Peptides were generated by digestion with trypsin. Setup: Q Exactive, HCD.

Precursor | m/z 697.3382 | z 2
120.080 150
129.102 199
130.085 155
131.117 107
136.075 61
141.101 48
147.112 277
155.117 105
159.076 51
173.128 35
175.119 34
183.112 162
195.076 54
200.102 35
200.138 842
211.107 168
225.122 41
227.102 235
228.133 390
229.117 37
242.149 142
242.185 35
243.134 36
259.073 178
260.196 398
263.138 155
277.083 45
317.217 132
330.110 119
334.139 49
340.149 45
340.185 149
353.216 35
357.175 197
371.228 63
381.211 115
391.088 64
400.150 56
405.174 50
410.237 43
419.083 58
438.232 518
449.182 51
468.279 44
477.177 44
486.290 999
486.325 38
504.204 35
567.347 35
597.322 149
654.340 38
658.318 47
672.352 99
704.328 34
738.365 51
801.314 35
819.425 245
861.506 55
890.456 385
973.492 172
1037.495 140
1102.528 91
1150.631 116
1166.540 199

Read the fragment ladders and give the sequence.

The neutral mass calculated from the precursor m/z 697.3382 and charge 2+ is 1392.662 Da.

Beginning at water plus a proton (19.018), read the y ions from the C-terminus:
y1 147.112: +128.094 = K
y2 260.196: +113.084 = L/I
y4 486.290: +226.094 = a gap consistent with E + P
y5 672.352: +186.062 = E(+57.02)
y6 819.425: +147.073 = F
y7 890.456: +71.031 = A
y8 1037.495: +147.039 = M(+15.99)
y9 1166.540: +129.045 = E
Final y -> MH+: 227.13 = a gap consistent with A + R, or L/I + N, or Q + V

Reading the b ions from the N-terminus, with a proton (1.007) as the start:
b2 228.133: +227.126 = a gap consistent with A + R, or L/I + N, or Q + V
b3 357.175: +129.042 = E
b4 504.204: +147.029 = M(+15.99)

Result: [227.126 Da]EM(ox)AFE(cam)[226.094 Da]LK, incomplete where a mass is shown. L is written for L/I.

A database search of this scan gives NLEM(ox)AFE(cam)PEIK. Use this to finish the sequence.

NL weighs 227.127, for the gap of 227.126.
PE weighs 226.095, for the gap of 226.094.
Total: 1392.660 Da calculated, 1392.662 Da from the precursor.

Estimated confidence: very likely, 90%
Peaks accounted for:
120.080: imm F
129.102: y1-18
130.085: y1-17
147.112: y1
200.138: a2
211.107: b2-17
225.122: int. LE-18
227.102: int. PE
228.133: b2
242.185: y2-18
243.134: int. LE
259.073: int. EM(ox)-18
260.196: y2
277.083: int. EM(ox)
334.139: int. FE(cam)
340.149: b3-17
340.185: int. PEI
357.175: b3
371.228: y3-18
405.174: int. AFE(cam)
468.279: y4-18
486.290: y4
504.204: b4
654.340: y5-18
658.318: b6-64
672.352: y5
819.425: y6
890.456: y7
973.492: y8-64
1037.495: y8
1166.540: y9